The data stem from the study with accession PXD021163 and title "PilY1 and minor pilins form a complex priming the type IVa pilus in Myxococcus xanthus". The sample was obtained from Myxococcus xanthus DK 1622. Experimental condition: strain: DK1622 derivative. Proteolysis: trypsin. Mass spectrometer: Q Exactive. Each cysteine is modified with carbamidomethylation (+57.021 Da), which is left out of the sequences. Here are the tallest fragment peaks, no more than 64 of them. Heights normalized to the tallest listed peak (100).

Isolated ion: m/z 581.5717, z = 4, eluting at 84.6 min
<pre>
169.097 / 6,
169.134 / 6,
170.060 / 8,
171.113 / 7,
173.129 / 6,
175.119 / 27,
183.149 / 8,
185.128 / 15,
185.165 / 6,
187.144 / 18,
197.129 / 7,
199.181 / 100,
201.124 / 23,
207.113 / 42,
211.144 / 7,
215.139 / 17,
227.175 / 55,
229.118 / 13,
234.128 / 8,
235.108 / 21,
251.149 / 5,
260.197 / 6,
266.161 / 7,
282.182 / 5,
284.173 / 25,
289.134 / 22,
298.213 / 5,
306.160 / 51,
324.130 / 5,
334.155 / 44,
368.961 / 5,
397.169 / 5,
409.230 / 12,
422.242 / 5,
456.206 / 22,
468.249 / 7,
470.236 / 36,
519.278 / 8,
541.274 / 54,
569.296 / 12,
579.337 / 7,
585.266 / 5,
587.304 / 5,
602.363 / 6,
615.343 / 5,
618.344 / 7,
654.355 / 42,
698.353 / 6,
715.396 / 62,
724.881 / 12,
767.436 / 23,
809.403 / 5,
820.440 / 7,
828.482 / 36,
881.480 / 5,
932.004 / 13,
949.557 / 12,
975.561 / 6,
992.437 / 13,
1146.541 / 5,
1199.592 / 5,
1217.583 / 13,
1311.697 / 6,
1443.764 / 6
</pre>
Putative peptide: LLAYTSILHADTSGLLLAGEHK, probability 0.99
PTMs: none; Calculated monoisotopic mass: 2322.2583 Da; Error: -0.3 ppm; Matched intensity: 49%; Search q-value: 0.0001; Taxon: Myxococcus xanthus; Residues the ladder does not order: S6-L8, A10-G14, H21-K22
Ion assignments:
199.181 → a(2)
227.175 → b(2)
541.274 → y(5)
654.355 → y(6)
207.113 → y(3)^2
470.236 → y(4)
284.173 → y(2)
201.124 → internal-SI
767.436 → y(7)
235.108 → internal-AY
185.128 → internal-LA
932.004 → y(18)^2
724.881 → y(14)^2
266.161 → y(2)-H2O
171.113 → internal-GL
173.129 → internal-SI-CO
1311.697 → y(13)
1443.764 → b(14)
298.213 → b(3)
881.480 → y(17)^2
324.130 → internal-HAD
251.149 → internal-LH